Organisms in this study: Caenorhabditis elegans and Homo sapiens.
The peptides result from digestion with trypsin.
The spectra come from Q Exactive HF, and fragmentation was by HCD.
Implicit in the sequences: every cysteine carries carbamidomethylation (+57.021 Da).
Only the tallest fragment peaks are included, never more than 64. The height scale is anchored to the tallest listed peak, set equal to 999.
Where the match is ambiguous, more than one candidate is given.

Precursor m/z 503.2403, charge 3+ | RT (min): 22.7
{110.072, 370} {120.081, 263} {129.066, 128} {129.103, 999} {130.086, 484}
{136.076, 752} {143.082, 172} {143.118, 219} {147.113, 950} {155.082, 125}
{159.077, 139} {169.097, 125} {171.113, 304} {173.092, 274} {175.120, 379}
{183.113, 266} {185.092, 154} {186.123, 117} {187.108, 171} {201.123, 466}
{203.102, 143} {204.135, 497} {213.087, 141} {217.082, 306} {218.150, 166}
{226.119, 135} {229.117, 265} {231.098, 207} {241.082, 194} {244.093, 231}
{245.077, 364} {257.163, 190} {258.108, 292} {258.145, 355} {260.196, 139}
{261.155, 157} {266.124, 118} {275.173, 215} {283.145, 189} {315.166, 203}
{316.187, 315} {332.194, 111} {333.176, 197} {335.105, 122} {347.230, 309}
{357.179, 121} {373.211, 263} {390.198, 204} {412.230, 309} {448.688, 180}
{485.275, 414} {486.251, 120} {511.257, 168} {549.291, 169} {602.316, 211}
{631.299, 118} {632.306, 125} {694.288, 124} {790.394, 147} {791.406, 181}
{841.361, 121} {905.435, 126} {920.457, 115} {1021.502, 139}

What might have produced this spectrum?
LDEETEELHHQK (99%)

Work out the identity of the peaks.
H immonium 110.072 | y1-H2O 129.103 | y1-NH3 130.086 | y1 147.113 | a2 201.123 | b2 229.117 | y2-H2O 257.163 | y2-NH3 258.145 | y2 275.173 | y3 412.230 | y8(2+) 511.257 | y4 549.291 | y10-H2O(2+) 631.299 | y6 791.406 | y7 920.457 | y8 1021.502

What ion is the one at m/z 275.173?
That peak, m/z 275.173, is y2: the last 2 residues (QK), charge 1+.

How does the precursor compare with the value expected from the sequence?
theoretical_mz=503.2390; error=+2.7 ppm.

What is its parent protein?
HTH cro/C1-type domain-containing protein (mbf-1, Q9XTV4, Caenorhabditis elegans), residues 68 to 79.